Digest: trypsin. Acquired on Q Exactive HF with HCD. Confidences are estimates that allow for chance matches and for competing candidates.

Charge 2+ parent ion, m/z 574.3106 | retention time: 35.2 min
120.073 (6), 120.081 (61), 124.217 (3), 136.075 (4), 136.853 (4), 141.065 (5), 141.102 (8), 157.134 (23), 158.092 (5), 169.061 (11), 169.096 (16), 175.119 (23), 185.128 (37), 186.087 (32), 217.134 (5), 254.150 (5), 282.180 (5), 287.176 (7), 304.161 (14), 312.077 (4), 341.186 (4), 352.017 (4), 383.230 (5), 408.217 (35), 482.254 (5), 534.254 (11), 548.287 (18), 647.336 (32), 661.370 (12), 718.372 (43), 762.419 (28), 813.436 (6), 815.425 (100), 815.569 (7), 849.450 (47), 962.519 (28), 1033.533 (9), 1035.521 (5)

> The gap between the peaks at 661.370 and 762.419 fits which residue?
The peaks are 101.049 apart, matching threonine (T) with residue mass 101.048.

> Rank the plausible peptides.
ANLSTLMLER
Reliability: confident, 99%

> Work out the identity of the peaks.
[(849.450, "y7+"), (186.087, "b2+"), (762.419, "y6+"), (175.119, "y1+"), (548.287, "y4+"), (304.161, "y2+"), (661.370, "y5+"), (169.061, "b2-NH3+"), (158.092, "a2+")]